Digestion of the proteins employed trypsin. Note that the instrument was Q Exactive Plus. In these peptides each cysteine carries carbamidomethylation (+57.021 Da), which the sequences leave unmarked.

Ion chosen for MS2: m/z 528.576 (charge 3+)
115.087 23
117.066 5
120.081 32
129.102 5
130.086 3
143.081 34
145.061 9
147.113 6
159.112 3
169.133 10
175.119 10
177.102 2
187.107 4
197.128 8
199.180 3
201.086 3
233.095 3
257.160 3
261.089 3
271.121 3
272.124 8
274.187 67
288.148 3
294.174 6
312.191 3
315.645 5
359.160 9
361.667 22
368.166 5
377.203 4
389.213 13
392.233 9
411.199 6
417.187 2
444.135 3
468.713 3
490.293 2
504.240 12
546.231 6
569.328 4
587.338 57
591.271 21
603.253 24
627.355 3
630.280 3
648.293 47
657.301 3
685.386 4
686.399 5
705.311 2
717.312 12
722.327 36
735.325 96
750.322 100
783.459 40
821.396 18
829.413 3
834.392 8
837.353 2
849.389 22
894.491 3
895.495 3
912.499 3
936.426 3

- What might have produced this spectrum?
  MREEGFVSGSDDVR [confident, 99%]

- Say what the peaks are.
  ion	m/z
b6	750.322
y7	735.325
y2	274.187
y6	648.293
a6	722.327
F immonium	120.081
b5	603.253
b7	849.389
y5	591.271
a7	821.396
y3	389.213
y7-H2O	717.312
y4	504.240
y1	175.119
int. SG	145.061
y7-H2O^2	359.160
y8	834.392
b4	546.231
y7^2	368.166
int. SG-CO	117.066
y6-H2O^2	315.645
int. VS	187.107
int. VS-CO	159.112
b8^2	468.713
y2-NH3	257.160
y6-H2O	630.280
b2-NH3	271.121
b2	288.148
b8	936.426
b3	417.187

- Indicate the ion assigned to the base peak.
  At m/z 750.322: b6, corresponding to the first 6 residues (MREEGF), charge 1+.